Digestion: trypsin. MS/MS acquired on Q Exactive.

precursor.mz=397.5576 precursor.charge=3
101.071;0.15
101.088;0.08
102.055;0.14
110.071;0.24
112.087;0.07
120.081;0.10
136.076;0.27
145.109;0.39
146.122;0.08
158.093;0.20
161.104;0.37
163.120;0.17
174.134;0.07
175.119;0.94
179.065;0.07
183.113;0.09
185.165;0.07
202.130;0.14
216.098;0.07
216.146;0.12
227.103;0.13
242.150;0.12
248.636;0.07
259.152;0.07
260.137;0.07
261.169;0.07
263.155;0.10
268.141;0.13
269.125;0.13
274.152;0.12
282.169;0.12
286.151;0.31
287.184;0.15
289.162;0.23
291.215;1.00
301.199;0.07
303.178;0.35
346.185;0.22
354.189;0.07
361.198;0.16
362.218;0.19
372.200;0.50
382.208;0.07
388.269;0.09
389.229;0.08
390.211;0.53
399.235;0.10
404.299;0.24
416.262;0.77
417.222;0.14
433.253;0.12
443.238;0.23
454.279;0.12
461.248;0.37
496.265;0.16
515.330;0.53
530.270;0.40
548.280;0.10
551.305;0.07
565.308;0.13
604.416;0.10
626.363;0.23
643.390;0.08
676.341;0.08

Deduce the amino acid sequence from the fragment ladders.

Precursor m/z 397.5576, charge 3+, neutral mass 1189.651 Da.

Start at 19.018 (water plus a proton) and follow the y series from the C-terminus:
y1 175.119: +156.101 = R
y2 303.178: +128.059 = Q
y3 416.262: +113.084 = L/I
y4 515.330: +99.068 = V
y5 643.390: +128.060 = Q
Gap from the last y ion to MH+: 547.27 = a gap, left open

b series, N-terminal end first, starting from the mass of a proton (1.007):
b1 202.130: +201.123 = G with the terminal +144.10
b2 289.162: +87.032 = S
b3 390.211: +101.049 = T
b4 461.248: +71.037 = A
b5 548.280: +87.032 = S
b6 676.341: +128.061 = Q

This spectrum was matched to [iTRAQ4plex]-GSTASQVLQR, which has a computed mass of 1189.654 Da. These steps cannot tell L from I.

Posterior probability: 99%
Peak assignments: 101.071 (Imm-Q), 112.087 (Imm-R-NH3), 145.109 (intact tag), 158.093 (y1-NH3), 174.134 (a1), 175.119 (y1), 202.130 (b1), 216.098 (int. SQ), 242.150 (int. LQ), 261.169 (a2), 286.151 (y2-NH3), 289.162 (b2), 303.178 (y2), 362.218 (a3), 372.200 (b3-H2O), 390.211 (b3), 399.235 (y3-NH3), 416.262 (y3), 433.253 (a4), 443.238 (b4-H2O), 461.248 (b4), 515.330 (y4), 530.270 (b5-H2O), 548.280 (b5), 626.363 (y5-NH3), 643.390 (y5), 676.341 (b6)